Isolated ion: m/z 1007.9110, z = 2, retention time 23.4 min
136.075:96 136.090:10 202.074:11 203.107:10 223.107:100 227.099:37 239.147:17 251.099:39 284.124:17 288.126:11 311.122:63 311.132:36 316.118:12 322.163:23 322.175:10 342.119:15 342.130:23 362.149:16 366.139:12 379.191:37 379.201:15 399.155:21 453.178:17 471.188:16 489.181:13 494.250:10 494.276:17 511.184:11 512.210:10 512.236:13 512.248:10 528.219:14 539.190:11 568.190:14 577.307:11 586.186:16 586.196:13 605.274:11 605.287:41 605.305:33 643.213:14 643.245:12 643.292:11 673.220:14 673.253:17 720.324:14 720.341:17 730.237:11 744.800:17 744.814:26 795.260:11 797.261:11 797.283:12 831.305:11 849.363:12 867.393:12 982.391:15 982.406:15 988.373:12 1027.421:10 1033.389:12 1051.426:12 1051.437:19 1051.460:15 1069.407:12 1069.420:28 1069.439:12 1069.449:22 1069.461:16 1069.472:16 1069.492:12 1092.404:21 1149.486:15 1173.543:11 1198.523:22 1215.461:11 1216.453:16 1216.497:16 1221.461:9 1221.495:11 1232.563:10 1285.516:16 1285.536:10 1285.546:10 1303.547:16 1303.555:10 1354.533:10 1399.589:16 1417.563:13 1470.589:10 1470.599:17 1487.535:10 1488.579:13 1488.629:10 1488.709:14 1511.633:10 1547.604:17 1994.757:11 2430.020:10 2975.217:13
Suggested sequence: EPLGPEDEDSFSNAESYE - 99%
Calculated mass: 2013.7963 Da
Mass error: +5.5 ppm
Explained intensity: 33%
Bond coverage: 10 of 17
Protein's organism: Homo sapiens
Order not fixed by the main ion series: E1-P2, L3-P5, E6-E8, E15-S16, Y17-E18
Identified fragments: 136.075 Y immonium | 311.122 y2 | 605.287 b6-H2O | 227.099 b2 | 342.130 internal-PED | 1198.523 b11-H2O | 399.155 internal-GPED | 284.124 internal-GPE | 1470.599 b14-H2O | 1303.547 b12 | 1285.516 b12-H2O | 1216.497 b11 | 1399.589 b13-H2O | 379.201 b4-H2O | 982.406 b9 | 720.324 b7-H2O | 673.220 internal-PEDEDS | 586.196 internal-PEDED | 1417.563 b13 | 1069.439 b10 | 1051.426 b10-H2O | 1033.389 y9 | 867.393 b8 | 849.363 b8-H2O | 494.250 b5 | 1488.629 b14 | 322.175 b3-H2O

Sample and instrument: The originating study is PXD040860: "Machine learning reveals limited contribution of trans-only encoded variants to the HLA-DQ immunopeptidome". Biological source: Homo sapiens. Sample conditions: run type: fraction series; strain: IHW09031; material: HLA-homozygous B lymphoblastoid cells; medium: RPMI with 15% fetal bovine serum and sodium pyruvate; extract: HLA-DQ-bound peptides (SPVL3 antibody affinity eluate); fraction: RP-HPLC fraction 21. The experiment did not involve protease digestion of the sample. Spectra from TripleTOF 5600.